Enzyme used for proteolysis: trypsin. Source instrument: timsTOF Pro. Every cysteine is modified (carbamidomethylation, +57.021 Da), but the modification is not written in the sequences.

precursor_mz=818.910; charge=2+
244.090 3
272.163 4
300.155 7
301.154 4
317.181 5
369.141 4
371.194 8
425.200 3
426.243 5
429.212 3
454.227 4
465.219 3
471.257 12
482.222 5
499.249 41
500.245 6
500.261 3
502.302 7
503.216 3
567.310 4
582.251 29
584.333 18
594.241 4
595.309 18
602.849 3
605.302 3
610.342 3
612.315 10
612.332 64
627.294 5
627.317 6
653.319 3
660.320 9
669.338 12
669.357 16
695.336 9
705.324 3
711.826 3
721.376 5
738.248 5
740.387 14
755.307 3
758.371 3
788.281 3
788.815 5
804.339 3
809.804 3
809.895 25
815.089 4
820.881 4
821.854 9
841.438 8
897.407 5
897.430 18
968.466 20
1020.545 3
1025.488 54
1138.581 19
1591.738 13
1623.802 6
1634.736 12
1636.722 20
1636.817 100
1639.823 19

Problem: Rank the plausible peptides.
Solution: GELQAIGATTLN[+0.9840]EYR [95%]

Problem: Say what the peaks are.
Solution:
272.163  a(3)
300.155  b(3)
371.194  internal ELQ
471.257  a(5)
482.222  b(5)-NH3
499.249  b(5)
582.251  y(4)
595.309  b(6)-NH3
605.302  y(11) 2+
612.332  b(6)
669.338  y(12) 2+
669.357  b(7)
695.336  y(5)
740.387  b(8)
809.895  precursor-H2O 2+
841.438  b(9)
897.430  y(7)
968.466  y(8)
1025.488  y(9)
1138.581  y(10)
1636.817  precursor

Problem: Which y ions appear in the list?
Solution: y4, y5, y7, y8, y9, y10, y11 and y12.